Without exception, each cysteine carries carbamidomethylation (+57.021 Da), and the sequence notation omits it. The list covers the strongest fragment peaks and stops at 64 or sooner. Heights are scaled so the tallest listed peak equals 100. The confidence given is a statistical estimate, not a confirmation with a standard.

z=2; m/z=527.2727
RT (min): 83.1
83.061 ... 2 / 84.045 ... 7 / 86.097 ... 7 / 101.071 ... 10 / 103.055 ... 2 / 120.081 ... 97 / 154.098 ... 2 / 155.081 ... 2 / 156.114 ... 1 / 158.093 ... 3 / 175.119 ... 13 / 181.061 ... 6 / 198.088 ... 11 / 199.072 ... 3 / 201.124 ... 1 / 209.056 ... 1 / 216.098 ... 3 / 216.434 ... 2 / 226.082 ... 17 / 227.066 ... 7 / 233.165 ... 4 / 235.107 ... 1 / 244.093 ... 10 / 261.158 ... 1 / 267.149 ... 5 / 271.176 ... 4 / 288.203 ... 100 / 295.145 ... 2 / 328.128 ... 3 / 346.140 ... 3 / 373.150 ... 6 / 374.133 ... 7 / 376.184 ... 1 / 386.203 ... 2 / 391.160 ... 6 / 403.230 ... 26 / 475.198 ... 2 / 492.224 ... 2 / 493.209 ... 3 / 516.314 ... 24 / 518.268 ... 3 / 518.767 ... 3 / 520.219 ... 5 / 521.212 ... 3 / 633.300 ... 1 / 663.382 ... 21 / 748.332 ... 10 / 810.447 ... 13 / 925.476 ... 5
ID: QDFFIDLR
Confidence: 99%
Theoretical neutral mass: 1052.5291 Da | Error: +1.7 ppm | Bonds covered: 7 of 7 | Neutral mass: 1052.531 Da | Peptide ends: one end was not made by the enzyme | Residues the ladder does not order: none
Annotated peaks:
y2 288.203
imm(F) 120.081
y3 403.230
y4 516.314
y5 663.382
b2-H2O 226.082
y6 810.447
y1 175.119
b2 244.093
b6-H2O 748.332
a1 101.071
b2-NH3 227.066
imm(L/I) 86.097
b3-NH3 374.133
imm(Q-NH3) 84.045
b3 391.160
b3-H2O 373.150
int. FF-CO 267.149
y7 925.476
b4-H2O 520.219
int. FI-CO 233.165
y2-NH3 271.176
a2 216.098
y1-NH3 158.093
parent-H2O++ isotope 518.767
parent-H2O++ 518.268
int. FF 295.145
y3-NH3 386.203
int. FID 376.184
b5-H2O 633.300
int. FI 261.158

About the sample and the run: Sample source (organism): Homo sapiens. Protease: trypsin. Spectra from Q Exactive HF.